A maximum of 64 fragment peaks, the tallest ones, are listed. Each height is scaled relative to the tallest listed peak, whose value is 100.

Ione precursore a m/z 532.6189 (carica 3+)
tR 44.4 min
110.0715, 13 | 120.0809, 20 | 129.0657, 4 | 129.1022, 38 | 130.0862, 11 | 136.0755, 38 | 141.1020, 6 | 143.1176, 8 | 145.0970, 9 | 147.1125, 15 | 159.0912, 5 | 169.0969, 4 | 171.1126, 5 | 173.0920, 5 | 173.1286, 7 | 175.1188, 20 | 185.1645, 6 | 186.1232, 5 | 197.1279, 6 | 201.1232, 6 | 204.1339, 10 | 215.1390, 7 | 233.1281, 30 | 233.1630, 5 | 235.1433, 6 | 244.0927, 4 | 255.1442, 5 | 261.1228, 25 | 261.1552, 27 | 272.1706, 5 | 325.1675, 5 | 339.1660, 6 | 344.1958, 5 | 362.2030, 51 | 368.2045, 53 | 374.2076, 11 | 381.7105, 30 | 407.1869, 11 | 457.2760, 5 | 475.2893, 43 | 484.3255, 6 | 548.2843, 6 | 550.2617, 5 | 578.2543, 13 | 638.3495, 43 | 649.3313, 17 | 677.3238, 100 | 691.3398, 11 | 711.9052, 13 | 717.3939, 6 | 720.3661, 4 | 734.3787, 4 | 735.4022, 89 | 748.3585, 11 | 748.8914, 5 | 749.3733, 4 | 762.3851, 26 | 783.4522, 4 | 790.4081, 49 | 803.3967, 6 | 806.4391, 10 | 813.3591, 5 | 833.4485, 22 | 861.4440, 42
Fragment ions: y1-18 (129.10) | y1-17 (130.09) | imm Y (136.08) | internal-AP-28 (141.10) | y1 (147.11) | internal-AP (169.10) | y4-17^2+ (173.09) | y2-18 (186.12) | internal-LT-18 (197.13) | y2 (204.13) | internal-LT (215.14) | internal-PY-28 (233.13) | a2 (235.14) | internal-PY (261.12) | y3 (261.16) | b5^2+ (339.17) | y4-18 (344.20) | y4 (362.20) | y7^2+ (368.20) | internal-PYL (374.21) | y5-18 (457.28) | y5 (475.29) | b4 (548.28) | internal-YREE (578.25) | y6 (638.35) | a5 (649.33) | b5 (677.32) | y7-18 (717.39) | y7 (735.40) | y13^2+ (748.89) | b6 (790.41) | y8 (806.44) | a7 (833.45) | b7 (861.44)
Likeliest peptide: VYREEIAPYLTGGK
Chance of being right: 0.99
Close rivals: n/a
Calculated monoisotopic mass: 1594.8355 Da
Precursor error: -0.4 ppm
Intensity explained: 75%
Cleavages seen: 11 of 13
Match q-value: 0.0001
Order not fixed by the main ion series: Y2-E4

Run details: Species sampled: Moorella thermoacetica ATCC 39073. The sample: strain: ATCC 39073; material: spores; treatment: sporulation at 55 °C; medium: meat liver agar; extract: total spore protein extract. The proteins were cleaved with trypsin. Peptides were fragmented with HCD and the spectra were recorded on Exactive Plus.